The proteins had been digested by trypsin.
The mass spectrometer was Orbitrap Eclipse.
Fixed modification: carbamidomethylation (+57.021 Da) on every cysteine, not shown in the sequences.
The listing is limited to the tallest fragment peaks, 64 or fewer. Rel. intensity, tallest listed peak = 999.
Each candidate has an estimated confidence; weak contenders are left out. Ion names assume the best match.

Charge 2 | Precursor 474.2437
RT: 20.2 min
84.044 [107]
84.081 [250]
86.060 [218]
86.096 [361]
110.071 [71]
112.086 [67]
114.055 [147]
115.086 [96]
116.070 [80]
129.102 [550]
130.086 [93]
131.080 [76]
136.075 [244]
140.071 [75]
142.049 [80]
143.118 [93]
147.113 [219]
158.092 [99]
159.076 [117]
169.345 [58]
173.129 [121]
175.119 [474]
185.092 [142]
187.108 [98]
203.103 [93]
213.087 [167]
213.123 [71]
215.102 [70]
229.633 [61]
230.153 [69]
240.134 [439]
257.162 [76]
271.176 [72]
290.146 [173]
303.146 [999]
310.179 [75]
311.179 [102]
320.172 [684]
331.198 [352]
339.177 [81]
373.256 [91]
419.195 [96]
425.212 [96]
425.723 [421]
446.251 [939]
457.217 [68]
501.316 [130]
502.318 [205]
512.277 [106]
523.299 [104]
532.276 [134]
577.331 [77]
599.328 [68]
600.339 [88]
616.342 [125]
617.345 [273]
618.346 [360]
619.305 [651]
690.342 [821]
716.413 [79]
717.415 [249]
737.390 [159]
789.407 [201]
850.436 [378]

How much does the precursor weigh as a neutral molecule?
946.473 Da, found by subtracting 1.00728 from the m/z and multiplying the difference by 2.

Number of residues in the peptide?
9 amino acid residues.

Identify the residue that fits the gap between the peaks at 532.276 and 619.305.
The peaks are 87.029 apart, matching serine (S) with residue mass 87.032.

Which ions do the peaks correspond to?
y1 175.119
y2 290.146
y3 419.195
y4 532.276
y5 619.305
y6 690.342
y7 789.407
b2 159.076
y1-NH3 158.092
b3-H2O 240.134
a2 131.080
a3 230.153
imm(E-H2O) 84.044
imm(L/I) 86.096
imm(R-NH3) 112.086

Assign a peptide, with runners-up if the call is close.
GTVASLEDR - 99%